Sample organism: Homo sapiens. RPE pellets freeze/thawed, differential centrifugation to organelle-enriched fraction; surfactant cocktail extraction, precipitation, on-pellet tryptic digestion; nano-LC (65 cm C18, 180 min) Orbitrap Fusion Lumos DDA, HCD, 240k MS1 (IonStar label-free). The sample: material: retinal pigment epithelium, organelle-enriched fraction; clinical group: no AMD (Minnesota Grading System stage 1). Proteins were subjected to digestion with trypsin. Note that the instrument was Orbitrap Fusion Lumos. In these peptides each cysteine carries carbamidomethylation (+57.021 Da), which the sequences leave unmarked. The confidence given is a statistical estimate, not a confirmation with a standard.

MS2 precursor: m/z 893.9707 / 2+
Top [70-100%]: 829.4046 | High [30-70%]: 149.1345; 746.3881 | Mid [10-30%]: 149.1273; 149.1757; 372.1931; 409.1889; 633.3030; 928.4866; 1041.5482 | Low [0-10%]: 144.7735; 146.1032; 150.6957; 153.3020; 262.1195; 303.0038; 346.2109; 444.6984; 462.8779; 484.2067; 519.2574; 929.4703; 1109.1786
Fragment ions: y3+ +AQK = 346.2109 | y8+ = 829.4046 | y9+ +V = 928.4866 | y10+ +L = 1041.5482 | b3+ +(-18.01)-EIF = 372.1931 | b4+ +F = 519.2574 | b5+ +N = 633.3030 | b6+ +I = 746.3881 | internal FN = 262.1195 | internal FFN = 409.1889 | internal PGAEE = 484.2067
Best hit: (-18.01)-EIFFNILVPGAEEAQK (0.40) or none of these (0.60)
Neutral mass: 1785.927 Da